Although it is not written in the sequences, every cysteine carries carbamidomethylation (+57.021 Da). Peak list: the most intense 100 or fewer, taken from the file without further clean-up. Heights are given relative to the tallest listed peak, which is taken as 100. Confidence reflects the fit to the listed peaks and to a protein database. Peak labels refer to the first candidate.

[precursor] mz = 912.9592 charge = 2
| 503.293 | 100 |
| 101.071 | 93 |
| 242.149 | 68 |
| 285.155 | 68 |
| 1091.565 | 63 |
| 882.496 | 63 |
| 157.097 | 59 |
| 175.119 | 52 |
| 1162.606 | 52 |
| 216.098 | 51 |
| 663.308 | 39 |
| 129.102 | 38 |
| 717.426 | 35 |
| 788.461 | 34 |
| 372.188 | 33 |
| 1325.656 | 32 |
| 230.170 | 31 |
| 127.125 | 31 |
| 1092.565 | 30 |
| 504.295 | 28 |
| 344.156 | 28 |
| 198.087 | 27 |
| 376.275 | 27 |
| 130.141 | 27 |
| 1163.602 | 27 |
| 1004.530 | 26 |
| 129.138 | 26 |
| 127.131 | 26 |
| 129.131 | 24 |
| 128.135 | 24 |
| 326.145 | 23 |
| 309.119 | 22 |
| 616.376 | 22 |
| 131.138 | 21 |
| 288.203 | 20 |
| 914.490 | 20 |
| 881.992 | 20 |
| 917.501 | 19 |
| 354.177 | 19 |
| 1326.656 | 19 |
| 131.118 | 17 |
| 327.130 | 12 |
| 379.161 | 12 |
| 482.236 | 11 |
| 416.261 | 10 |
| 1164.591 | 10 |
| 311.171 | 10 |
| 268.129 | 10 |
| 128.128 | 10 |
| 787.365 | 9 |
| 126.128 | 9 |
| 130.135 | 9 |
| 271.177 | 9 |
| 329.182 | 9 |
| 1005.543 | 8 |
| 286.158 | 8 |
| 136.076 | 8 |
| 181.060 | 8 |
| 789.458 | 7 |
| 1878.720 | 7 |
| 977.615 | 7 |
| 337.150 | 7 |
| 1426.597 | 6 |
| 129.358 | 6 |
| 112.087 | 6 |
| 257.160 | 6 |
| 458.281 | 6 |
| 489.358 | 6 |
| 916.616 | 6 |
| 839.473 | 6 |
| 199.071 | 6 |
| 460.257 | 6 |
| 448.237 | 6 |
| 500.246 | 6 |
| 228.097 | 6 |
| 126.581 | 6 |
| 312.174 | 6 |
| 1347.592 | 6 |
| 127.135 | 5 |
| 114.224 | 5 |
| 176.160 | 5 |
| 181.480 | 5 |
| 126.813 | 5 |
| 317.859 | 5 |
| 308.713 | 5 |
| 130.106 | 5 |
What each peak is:
y4: 503.293
imm Q: 101.071
QL internal: 242.149
b2: 285.155
y10: 1091.565
b1: 157.097
y1: 175.119
y11: 1162.606
QS internal: 216.098
b5: 663.308
a1: 129.102
y6: 717.426
y7: 788.461
b3: 372.188
y12: 1325.656
y10 isotope: 1092.565
y4 isotope: 504.295
QSQ internal: 344.156
QS-H2O internal: 198.087
y11 isotope: 1163.602
y9: 1004.530
QSQ-H2O internal: 326.145
y5: 616.376
y2: 288.203
y8: 917.501
b3-H2O: 354.177
y12 isotope: 1326.656
SQY internal: 379.161
b4-H2O: 482.236
y3: 416.261
ISQ-H2O internal: 311.171
b2-NH3: 268.129
y2-NH3: 271.177
ISQ internal: 329.182
b2 isotope: 286.158
imm Y: 136.076
y7 isotope: 789.458
imm R-NH3: 112.087
a2: 257.160
b4: 500.246
Ranking:
- (+43.01)-LQSQYASSEATISQLR (99%)
Calculated monoisotopic mass: 1823.9014 Da | Precursor error: +1.4 ppm | Share of listed intensity explained: 67% | From protein: Early endosome antigen 1 (EEA1, Q15075) | Residues: 258-273 | Taxon: Homo sapiens | Measured neutral mass: 1823.904 Da | Stretches of unproven order: none

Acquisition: Sampled organism(s): Homo sapiens. The sample: strain: U1810; material: lung cancer cell line cells; time: 32 h after transfection; method: TMT-10plex, HiRIEF, Q Exactive. Peptides were generated by digestion with trypsin. Peptide fragmentation: HCD.